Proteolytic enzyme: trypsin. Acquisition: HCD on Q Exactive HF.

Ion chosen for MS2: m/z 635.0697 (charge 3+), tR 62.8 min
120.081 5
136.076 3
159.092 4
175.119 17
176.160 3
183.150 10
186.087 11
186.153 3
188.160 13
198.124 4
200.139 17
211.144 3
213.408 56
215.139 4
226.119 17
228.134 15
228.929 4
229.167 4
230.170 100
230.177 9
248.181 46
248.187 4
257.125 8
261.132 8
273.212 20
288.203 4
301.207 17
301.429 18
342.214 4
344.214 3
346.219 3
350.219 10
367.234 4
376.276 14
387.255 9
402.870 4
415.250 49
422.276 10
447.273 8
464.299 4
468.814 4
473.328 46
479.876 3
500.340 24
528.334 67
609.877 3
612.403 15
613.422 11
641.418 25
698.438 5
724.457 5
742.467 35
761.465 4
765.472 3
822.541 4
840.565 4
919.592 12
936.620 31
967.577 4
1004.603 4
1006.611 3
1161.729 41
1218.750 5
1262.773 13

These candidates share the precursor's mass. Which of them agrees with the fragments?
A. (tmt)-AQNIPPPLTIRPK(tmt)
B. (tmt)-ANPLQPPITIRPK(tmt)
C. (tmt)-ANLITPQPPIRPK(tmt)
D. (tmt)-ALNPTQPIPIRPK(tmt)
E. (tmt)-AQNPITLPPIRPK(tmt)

Answer C: (tmt)-ANLITPQPPIRPK(tmt).

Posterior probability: 0.99
Assigned peaks: 183.150 -> int. PI-CO | 198.124 -> int. PQ-CO | 200.139 -> int. NL-CO | 211.144 -> int. PI | 215.139 -> int. IT | 226.119 -> int. PQ | 228.134 -> int. NL | 230.170 -> intact tag | 273.212 -> a1 | 301.207 -> b1 | 376.276 -> y1 | 387.255 -> a2 | 415.250 -> b2 | 464.299 -> int. PPIR | 468.814 -> y6++ | 473.328 -> y2 | 500.340 -> a3 | 528.334 -> b3 | 612.403 -> y3-NH3 | 613.422 -> a4 | 641.418 -> b4 | 724.457 -> b5-H2O | 742.467 -> b5 | 822.541 -> y5-NH3 | 919.592 -> y6-NH3 | 936.620 -> y6 | 967.577 -> b7 | 1161.729 -> y8 | 1262.773 -> y9